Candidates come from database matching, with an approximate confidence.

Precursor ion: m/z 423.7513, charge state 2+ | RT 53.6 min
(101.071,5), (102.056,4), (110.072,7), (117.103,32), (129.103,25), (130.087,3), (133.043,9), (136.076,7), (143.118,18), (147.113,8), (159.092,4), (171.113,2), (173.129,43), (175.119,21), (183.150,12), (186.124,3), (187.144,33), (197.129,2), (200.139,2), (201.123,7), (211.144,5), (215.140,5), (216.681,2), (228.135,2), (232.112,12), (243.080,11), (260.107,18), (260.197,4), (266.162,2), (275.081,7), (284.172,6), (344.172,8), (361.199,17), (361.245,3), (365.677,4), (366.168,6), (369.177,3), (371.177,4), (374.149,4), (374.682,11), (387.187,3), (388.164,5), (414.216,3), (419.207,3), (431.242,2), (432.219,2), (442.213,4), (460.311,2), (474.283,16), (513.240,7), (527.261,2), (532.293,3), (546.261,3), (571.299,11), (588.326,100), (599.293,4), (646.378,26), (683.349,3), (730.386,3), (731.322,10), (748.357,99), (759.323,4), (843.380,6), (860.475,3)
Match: SIGEVTLK (0.90)
Molecular formula: C37H67N9O13; Matched intensity: 18%; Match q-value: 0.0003; Species: Mus musculus; Order not shown by the fragments: S1-I2, G3-E4
Labelled peaks: 102.06 Imm-E, 129.10 y1-H2O, 130.09 y1-NH3, 147.11 y1, 173.13 a2, 201.12 b2, 260.20 y2, 361.25 y3, 369.18 b4-H2O, 387.19 b4, 460.31 y4, 646.38 y6

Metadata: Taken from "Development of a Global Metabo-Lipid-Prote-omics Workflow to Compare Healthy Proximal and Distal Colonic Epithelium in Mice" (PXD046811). Biological source: Mus musculus. Sample conditions: genotype: wild type; health: healthy. The protease used was trypsin. Spectra from Q Exactive HF-X, fragmentation method HCD.